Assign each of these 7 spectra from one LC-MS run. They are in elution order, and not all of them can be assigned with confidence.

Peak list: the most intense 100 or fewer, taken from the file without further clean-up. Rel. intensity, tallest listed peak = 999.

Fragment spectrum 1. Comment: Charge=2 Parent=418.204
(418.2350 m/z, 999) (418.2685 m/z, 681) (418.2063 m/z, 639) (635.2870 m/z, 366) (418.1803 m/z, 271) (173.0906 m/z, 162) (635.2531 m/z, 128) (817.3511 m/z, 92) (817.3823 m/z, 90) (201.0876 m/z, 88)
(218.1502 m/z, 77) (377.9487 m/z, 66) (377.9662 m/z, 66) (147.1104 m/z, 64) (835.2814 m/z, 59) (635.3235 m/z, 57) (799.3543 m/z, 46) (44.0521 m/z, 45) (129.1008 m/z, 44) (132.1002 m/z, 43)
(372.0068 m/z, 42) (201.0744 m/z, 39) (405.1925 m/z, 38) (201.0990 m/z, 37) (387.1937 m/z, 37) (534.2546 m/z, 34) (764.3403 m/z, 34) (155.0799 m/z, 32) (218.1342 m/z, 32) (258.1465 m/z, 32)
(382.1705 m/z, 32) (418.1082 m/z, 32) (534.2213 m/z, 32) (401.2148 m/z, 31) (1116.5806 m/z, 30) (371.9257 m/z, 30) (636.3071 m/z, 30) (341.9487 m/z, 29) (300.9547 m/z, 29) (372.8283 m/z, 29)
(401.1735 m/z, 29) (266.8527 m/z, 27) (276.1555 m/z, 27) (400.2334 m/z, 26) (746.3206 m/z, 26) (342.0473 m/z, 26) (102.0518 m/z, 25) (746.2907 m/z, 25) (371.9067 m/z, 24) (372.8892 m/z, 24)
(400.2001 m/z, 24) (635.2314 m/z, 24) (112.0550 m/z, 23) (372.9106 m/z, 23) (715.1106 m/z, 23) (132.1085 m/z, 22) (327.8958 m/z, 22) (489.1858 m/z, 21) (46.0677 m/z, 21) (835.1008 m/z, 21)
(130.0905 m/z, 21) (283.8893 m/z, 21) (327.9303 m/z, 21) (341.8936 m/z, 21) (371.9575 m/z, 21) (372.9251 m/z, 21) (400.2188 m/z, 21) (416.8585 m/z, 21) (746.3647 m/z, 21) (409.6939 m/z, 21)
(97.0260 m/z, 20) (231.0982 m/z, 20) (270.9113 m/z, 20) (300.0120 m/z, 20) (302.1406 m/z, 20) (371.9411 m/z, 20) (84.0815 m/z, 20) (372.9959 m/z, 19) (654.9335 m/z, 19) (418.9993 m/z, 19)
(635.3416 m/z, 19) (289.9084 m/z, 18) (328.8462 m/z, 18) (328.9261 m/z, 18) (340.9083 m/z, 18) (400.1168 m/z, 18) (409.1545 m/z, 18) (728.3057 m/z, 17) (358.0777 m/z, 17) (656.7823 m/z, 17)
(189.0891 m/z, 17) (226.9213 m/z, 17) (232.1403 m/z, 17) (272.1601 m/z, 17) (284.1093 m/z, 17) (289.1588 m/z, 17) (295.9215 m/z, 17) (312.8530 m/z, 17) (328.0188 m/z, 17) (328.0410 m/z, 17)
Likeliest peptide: unknown
Measured neutral mass: 834.393 Da

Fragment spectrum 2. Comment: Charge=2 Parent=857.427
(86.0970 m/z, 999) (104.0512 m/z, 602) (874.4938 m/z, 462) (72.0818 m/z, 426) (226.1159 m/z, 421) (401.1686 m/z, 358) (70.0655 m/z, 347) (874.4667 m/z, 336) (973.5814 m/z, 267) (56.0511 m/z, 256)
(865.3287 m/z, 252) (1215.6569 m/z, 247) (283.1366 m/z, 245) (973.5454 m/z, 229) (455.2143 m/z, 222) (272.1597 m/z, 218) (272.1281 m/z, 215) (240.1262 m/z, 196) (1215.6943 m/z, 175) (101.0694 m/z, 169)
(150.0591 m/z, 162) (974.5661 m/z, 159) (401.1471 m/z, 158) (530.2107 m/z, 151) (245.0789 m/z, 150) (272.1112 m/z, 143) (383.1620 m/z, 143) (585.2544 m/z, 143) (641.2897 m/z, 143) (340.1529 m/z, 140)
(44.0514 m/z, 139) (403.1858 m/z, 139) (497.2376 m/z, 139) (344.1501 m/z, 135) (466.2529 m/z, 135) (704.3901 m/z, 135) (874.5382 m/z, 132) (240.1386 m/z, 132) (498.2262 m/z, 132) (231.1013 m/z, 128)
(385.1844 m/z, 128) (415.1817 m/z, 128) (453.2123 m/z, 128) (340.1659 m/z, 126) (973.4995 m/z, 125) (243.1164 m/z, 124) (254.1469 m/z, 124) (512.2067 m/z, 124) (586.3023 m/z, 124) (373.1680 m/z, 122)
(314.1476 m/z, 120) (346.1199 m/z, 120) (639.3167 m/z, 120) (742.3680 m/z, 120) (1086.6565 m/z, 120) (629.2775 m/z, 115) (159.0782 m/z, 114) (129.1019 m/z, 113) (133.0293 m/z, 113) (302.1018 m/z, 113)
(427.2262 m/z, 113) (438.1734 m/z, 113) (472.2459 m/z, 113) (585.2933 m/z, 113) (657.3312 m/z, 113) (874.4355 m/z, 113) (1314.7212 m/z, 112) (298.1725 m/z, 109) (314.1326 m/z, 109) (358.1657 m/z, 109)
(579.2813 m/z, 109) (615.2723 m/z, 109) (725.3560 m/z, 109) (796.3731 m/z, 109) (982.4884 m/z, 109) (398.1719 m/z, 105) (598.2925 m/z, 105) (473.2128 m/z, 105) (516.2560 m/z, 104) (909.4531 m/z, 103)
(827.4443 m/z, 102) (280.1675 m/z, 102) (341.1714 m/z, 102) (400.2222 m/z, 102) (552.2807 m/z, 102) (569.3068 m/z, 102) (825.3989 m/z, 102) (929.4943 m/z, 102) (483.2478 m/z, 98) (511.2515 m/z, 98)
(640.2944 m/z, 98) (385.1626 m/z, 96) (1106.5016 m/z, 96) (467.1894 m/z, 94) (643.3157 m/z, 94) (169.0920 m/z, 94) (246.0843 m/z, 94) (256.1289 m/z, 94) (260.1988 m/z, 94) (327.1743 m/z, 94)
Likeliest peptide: unknown
Measured neutral mass: 1712.839 Da

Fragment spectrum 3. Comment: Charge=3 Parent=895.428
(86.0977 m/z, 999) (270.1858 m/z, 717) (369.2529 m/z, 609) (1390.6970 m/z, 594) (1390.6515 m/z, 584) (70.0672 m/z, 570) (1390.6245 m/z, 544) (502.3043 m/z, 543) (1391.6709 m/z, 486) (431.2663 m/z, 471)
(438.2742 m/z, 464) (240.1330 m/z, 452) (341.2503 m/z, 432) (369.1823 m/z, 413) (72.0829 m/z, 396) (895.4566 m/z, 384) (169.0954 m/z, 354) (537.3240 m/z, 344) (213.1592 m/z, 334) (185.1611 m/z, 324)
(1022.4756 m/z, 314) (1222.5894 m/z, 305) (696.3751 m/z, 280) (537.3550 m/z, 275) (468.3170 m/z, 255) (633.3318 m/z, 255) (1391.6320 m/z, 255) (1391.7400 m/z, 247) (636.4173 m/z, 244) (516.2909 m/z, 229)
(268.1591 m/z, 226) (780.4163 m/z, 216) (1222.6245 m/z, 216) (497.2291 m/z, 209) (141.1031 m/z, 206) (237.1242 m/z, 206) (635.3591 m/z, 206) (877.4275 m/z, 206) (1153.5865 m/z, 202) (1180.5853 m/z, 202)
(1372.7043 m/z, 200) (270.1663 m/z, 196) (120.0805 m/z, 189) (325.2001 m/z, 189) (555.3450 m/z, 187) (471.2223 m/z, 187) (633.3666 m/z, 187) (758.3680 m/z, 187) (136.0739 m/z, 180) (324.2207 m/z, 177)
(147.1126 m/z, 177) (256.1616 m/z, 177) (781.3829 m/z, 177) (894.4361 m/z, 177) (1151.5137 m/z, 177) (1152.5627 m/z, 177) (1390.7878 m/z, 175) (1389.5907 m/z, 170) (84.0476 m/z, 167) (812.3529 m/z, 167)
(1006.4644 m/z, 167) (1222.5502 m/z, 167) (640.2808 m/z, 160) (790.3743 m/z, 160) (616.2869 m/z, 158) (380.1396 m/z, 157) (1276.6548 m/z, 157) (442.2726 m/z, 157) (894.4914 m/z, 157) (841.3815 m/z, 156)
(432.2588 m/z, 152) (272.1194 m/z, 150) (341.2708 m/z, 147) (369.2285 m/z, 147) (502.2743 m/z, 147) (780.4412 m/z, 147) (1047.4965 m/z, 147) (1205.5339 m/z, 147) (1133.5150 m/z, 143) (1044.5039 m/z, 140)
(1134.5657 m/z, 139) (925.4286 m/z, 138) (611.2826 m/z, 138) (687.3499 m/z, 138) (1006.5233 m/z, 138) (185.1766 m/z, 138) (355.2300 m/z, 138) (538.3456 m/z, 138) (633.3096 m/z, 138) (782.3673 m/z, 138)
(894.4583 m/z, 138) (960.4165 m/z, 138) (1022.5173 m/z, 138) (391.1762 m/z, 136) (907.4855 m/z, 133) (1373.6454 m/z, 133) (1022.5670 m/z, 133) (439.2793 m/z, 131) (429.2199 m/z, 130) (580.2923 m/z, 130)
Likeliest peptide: not identified
Measured neutral mass: 2683.262 Da

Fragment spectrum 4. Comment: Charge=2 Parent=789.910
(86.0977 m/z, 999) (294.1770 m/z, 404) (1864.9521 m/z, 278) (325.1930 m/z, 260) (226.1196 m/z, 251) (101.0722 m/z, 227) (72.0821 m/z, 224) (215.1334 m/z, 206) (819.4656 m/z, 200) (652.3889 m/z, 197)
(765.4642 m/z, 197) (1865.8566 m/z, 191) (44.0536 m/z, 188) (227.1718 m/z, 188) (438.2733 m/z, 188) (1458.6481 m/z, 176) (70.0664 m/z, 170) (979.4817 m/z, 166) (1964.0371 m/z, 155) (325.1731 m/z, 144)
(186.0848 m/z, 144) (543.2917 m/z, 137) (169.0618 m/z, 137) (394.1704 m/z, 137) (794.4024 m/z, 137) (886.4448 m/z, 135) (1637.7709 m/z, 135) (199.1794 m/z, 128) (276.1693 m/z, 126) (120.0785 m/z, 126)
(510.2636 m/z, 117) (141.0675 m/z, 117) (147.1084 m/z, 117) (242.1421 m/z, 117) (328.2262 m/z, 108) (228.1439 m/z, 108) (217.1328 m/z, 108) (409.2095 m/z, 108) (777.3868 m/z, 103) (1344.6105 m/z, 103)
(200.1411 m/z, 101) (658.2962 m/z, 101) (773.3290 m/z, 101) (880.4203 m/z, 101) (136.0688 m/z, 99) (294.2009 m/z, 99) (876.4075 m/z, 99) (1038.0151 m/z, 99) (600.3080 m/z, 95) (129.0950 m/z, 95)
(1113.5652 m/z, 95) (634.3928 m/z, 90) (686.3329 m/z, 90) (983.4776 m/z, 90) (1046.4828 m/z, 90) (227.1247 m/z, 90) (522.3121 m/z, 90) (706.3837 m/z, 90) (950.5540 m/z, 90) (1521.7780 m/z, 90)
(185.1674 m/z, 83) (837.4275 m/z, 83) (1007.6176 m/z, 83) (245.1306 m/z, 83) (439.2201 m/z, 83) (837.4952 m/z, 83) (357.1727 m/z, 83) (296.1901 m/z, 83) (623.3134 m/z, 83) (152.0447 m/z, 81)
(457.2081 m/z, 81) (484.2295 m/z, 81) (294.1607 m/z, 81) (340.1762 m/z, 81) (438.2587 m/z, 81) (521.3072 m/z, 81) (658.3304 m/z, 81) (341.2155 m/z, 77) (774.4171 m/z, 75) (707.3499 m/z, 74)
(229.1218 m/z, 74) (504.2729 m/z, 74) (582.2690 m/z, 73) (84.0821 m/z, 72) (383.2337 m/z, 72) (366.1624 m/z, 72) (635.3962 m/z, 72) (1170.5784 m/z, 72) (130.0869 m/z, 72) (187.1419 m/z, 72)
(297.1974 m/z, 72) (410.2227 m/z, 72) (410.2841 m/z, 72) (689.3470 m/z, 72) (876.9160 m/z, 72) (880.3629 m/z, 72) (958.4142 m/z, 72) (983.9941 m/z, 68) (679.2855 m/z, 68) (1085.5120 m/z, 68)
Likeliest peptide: unassigned
Measured neutral mass: 1577.805 Da

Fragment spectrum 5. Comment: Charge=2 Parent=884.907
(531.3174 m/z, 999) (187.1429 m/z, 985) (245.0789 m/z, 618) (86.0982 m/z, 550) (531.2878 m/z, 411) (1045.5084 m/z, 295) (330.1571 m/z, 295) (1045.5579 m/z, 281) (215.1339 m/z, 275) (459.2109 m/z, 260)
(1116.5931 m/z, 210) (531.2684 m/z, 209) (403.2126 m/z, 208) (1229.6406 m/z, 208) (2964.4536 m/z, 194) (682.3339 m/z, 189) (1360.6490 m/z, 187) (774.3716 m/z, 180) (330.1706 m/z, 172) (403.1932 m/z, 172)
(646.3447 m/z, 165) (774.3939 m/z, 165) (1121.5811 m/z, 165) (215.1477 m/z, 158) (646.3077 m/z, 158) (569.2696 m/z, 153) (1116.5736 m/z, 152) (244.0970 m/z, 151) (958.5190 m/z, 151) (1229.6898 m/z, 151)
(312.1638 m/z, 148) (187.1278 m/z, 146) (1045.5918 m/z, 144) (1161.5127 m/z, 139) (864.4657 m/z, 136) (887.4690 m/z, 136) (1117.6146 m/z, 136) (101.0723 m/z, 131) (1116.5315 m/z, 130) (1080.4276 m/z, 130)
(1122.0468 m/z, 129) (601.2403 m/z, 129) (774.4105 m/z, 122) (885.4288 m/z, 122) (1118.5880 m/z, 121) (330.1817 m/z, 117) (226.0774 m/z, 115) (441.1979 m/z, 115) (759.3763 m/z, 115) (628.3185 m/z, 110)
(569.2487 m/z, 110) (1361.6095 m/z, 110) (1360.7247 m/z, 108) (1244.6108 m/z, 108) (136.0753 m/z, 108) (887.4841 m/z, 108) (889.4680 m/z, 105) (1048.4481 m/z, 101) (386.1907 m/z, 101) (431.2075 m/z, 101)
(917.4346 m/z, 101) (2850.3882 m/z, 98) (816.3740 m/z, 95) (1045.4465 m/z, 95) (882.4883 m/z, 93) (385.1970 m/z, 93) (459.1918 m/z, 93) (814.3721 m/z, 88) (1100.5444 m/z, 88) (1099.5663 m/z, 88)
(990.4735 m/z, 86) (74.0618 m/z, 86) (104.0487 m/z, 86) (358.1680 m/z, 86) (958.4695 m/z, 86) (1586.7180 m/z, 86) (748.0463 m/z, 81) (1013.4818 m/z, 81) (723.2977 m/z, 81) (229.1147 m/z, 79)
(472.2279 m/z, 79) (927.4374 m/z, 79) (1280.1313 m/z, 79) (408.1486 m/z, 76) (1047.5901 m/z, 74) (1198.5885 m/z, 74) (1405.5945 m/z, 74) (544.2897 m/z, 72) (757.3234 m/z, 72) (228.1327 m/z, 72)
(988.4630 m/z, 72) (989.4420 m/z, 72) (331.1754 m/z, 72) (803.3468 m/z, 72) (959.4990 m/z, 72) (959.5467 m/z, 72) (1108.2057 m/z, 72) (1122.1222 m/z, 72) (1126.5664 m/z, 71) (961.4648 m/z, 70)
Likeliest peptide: no reliable match
Measured neutral mass: 1767.799 Da

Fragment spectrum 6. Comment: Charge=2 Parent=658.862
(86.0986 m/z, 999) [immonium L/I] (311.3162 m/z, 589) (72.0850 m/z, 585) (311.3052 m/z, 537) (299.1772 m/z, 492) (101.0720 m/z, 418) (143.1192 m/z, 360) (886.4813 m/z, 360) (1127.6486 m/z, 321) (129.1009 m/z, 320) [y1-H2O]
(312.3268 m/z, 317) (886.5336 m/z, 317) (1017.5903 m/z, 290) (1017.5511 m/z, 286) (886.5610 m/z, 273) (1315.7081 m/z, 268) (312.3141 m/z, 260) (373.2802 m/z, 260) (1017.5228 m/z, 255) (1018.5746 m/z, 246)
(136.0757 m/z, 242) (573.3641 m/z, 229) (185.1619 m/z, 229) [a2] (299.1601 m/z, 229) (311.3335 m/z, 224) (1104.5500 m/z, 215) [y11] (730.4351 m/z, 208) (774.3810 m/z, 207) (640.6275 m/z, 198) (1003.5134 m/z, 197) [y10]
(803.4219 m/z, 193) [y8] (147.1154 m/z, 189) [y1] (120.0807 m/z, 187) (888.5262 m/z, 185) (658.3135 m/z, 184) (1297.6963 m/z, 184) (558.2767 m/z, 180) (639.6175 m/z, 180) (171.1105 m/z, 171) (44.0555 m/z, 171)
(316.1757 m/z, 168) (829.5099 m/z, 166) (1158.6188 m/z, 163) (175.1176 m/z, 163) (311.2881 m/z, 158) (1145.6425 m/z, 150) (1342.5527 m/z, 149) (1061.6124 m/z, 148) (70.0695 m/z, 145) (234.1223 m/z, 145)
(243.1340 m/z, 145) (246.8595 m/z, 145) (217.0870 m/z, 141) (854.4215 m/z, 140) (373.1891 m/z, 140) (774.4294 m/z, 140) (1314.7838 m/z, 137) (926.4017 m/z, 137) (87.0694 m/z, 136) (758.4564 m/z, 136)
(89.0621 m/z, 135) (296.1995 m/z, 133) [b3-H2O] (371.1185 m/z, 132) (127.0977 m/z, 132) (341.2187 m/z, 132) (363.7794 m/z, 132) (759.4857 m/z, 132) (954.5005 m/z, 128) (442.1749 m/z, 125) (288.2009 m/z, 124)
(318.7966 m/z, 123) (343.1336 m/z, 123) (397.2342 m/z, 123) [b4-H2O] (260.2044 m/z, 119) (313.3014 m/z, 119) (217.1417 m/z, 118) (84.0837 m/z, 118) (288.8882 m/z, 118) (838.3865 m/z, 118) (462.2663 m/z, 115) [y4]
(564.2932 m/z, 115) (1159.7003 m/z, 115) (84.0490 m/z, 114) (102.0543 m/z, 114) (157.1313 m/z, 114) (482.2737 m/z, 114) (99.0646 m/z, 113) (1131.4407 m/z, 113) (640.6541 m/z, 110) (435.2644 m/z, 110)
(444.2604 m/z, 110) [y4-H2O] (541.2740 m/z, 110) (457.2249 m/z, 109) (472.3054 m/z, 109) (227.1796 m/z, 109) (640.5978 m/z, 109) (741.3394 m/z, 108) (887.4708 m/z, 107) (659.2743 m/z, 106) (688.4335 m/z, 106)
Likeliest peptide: LVTTVAGNVTVDK [85%]
Modified residues: none; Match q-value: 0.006; Protein: Inosine/uridine-preferring nucleoside hydrolase (Lreu_0102, A5VHQ0); Measured neutral mass: 1315.709 Da

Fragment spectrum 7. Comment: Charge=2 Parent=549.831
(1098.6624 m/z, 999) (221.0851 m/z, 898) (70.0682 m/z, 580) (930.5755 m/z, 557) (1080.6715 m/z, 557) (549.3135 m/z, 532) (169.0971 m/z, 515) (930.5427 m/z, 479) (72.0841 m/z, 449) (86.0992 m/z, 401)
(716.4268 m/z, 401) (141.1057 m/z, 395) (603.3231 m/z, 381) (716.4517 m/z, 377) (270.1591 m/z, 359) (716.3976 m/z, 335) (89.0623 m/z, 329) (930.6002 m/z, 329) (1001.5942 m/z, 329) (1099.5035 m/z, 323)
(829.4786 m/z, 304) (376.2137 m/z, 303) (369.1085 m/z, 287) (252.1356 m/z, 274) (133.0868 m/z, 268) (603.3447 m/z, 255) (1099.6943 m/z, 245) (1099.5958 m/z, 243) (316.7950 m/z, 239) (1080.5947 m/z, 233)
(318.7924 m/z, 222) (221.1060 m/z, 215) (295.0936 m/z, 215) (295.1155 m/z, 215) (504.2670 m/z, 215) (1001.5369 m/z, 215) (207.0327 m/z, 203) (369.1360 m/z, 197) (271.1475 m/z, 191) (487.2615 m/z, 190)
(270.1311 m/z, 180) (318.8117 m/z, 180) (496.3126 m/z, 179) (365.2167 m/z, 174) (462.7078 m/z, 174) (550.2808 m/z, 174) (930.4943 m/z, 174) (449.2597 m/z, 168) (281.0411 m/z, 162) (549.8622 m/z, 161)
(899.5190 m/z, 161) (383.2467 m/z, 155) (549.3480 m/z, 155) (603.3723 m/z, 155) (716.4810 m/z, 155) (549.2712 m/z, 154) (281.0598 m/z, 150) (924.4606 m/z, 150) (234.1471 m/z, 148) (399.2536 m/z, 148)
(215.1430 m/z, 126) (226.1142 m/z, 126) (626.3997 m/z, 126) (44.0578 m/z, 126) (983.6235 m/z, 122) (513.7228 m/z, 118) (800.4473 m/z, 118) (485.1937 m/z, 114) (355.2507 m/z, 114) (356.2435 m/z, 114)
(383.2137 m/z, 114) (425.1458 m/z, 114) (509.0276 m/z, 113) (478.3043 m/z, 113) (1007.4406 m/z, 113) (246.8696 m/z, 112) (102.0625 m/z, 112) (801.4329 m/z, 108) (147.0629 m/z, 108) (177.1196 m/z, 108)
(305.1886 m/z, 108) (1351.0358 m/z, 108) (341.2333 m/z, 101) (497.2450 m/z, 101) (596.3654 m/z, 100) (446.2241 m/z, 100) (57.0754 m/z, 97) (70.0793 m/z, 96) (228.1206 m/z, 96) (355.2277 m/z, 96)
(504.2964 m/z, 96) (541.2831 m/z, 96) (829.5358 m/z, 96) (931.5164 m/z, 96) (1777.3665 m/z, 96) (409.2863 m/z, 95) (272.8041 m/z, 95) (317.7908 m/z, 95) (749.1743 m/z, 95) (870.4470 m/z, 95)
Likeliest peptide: no confident match
Measured neutral mass: 1097.647 Da

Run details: The study characterizes membrane vesicles shed by Lactobacillus species and compares the protein content of purified vesicles with that of the producing cell pellets. Vesicles and pellets were harvested at 60 h from anaerobic MRS cultures in biological triplicate and analysed by shotgun proteomics. The protease here was trypsin. Spectra from TripleTOF 5600.